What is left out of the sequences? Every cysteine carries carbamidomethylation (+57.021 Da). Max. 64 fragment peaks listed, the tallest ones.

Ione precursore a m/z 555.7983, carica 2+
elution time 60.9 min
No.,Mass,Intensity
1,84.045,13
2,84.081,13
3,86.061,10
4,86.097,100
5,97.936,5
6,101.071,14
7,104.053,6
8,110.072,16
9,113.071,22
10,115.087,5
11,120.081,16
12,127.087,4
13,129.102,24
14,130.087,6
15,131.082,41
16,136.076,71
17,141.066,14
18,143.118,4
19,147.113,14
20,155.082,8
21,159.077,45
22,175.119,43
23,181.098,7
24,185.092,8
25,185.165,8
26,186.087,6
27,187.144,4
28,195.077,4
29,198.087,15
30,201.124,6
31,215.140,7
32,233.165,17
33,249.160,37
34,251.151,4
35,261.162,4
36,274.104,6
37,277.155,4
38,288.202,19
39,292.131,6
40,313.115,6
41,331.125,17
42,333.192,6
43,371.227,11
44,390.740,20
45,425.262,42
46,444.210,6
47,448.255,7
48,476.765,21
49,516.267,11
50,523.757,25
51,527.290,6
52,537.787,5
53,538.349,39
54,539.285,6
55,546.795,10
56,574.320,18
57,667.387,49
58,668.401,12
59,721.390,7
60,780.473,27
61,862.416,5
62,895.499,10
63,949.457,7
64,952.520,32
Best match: SQDLELLHR
ID confidence: 75%
Observed mass: 1109.582 Da
Peaks accounted for: 84.045 [imm(E-H2O)] | 86.097 [imm(L/I)] | 101.071 [imm(Q)] | 110.072 [imm(H)] | 175.119 [y1+] | 198.087 [b2-H2O+] | 261.162 [y4-NH3++] | 313.115 [b3-H2O+] | 331.125 [b3+] | 390.740 [y6++] | 425.262 [y3+] | 444.210 [b4+] | 448.255 [y7++] | 538.349 [y4+] | 546.795 [p-H2O++] | 667.387 [y5+] | 780.473 [y6+] | 895.499 [y7+]

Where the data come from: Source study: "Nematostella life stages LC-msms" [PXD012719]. Species: Nematostella vectensis. Proteolytic enzyme: trypsin. Instrument = Q Exactive; fragmentation = HCD.